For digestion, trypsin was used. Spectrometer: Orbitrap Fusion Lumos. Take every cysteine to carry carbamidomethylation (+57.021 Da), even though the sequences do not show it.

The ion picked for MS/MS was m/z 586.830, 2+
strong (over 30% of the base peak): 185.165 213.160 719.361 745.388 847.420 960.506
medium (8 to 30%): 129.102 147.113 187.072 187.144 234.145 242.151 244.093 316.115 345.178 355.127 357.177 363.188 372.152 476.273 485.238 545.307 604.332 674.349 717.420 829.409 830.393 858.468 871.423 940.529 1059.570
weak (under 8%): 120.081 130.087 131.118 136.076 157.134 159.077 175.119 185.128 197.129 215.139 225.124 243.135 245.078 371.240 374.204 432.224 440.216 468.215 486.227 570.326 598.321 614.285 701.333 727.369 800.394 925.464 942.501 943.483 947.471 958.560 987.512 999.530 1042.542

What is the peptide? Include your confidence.
IVIQDQIESK (confidence 99%)

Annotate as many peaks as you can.
147.113	y1 +K
234.145	y2 +S
363.188	y3 +E
476.273	y4 +I
604.332	y5 +Q
719.361	y6 +D
847.420	y7 +Q
960.506	y8 +I
1059.570	y9 +V
213.160	b2 +IV
129.102	y1-H2O
130.087	y1-NH3
345.178	y3-H2O
829.409	y7-H2O
830.393	y7-NH3
943.483	y8-NH3
1042.542	y9-NH3
185.165	a2
215.139	internal IE-CO
225.124	internal IE-H2O
242.151	internal IQ
243.135	internal IE
244.093	internal QD
357.177	internal IQD
372.152	internal QDQ
485.238	internal IQDQ
Likely interfering peptide: ADEIAELQER [z=2] - y1 175.119, b2 187.072, b3 316.115, y3 432.224, y4 545.307, y5 674.349, y6 745.388, y7 858.468, y8 987.512